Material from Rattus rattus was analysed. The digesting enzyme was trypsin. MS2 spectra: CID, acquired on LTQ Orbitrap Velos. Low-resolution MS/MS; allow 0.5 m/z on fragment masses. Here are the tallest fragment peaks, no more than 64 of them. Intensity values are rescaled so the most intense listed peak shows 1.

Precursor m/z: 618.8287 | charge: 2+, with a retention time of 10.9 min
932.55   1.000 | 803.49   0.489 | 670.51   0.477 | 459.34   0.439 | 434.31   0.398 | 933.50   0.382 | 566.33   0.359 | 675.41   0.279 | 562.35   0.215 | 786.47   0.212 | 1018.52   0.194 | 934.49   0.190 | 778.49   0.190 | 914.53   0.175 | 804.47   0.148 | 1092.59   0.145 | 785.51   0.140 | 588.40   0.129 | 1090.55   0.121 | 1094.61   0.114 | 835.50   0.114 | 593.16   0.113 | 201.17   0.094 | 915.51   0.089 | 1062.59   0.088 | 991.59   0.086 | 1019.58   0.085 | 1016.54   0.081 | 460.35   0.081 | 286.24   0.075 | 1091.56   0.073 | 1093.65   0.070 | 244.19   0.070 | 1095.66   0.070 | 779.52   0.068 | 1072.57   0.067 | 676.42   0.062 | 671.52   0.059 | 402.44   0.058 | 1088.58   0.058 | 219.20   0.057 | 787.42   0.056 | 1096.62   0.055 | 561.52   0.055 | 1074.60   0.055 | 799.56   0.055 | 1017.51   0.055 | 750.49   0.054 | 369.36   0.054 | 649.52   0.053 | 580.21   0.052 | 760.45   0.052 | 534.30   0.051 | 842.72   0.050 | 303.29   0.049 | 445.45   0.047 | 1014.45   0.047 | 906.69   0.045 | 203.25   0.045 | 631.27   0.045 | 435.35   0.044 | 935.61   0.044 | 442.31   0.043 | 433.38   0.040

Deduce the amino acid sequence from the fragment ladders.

Precursor record: m/z 618.8287 | charge 2+ | neutral mass 1235.643 Da.

y series, read from the C-terminus, beginning at water plus a proton (19.018):
y? 303.29: +284.27 = tentatively F + H, or H + M(+15.99), or Q + R, order unknown
y? 459.34: +156.05 = tentatively R, or G + V, order unknown
y? 588.40: +129.06 = E
y? 675.41: +87.01 = S
y? 803.49: +128.08 = Q
Final y -> MH+: 433.16 = E with the terminal +304.21

With a proton (1.007) as the starting point, the b ladder from the N-terminus reads:
b1 434.31: +433.30 = E with the terminal +304.21
b2 562.35: +128.04 = Q
b3 649.52: +87.17 = S
b4 778.49: +128.97 = E
b5 835.50: +57.01 = G
b? 991.59: +156.09 = tentatively R, or G + V, order unknown
b? 1062.59: +71.00 = A
Final b -> MH+ less water: 156.05 = R

The complement of y 303.29 lies 98.87 from b 835.50: V
The complement of y 303.29 lies 57.22 from b 991.59: G

matched_peptide = (itraq8)-EQSEGVGAR; calculated_mass = 1235.641 Da.

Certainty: very high, 99%
Peaks accounted for: y3-NH3+ = 286.24; y3+ = 303.29; b1+ = 434.31; b1+ iso1 = 435.35; y5-NH3+ = 442.31; y5+ = 459.34; y5+ iso1 = 460.35; a2+ = 534.30; b2+ = 562.35; y6+ = 588.40; b3+ = 649.52; y7+ = 675.41; y7+ iso1 = 676.42; a4+ = 750.49; b4-H2O+ = 760.45; b4+ = 778.49; b4+ iso1 = 779.52; y8-H2O+ = 785.51; y8-NH3+ = 786.47; y8-NH3+ iso1 = 787.42; y8+ = 803.49; y8+ iso1 = 804.47; b5+ = 835.50; b7+ = 991.59; b8+ = 1062.59